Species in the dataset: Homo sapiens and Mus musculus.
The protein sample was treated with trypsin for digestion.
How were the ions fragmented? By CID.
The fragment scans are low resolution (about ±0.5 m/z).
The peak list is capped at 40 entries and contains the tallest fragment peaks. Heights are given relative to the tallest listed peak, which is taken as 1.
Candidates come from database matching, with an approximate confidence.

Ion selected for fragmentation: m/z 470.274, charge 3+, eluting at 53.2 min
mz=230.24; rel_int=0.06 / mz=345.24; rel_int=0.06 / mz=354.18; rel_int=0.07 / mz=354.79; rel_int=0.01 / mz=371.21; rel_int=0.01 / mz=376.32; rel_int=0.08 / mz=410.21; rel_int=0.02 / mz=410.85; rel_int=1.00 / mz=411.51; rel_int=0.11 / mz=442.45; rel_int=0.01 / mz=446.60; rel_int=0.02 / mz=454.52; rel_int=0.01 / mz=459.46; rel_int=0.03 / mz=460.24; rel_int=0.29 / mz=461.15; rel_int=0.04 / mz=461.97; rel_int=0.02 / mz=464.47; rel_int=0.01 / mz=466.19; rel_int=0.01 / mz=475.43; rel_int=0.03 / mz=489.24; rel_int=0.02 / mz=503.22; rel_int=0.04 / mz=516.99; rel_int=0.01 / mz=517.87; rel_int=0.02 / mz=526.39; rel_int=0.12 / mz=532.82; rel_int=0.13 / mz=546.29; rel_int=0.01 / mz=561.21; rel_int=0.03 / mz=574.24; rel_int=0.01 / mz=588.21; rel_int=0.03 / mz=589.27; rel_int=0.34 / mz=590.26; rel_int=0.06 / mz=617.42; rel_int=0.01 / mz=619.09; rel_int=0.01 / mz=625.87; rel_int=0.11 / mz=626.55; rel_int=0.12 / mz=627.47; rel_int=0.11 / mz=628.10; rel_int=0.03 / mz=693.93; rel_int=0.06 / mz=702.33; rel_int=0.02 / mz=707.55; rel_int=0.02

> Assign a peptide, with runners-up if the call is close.
(tmt)-DFPTETIK(tmt) (0.95)

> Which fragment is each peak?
{"y1": 376.32, "y2": 489.24, "y5^2": 410.85, "y6^2": 459.46, "y7^2": 532.82, "b1": 345.24, "b3": 589.27, "a3": 561.21}

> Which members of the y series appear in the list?
y1, y2, y5, y6 and y7.

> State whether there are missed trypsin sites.
No missed cleavages.

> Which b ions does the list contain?
b1 and b3.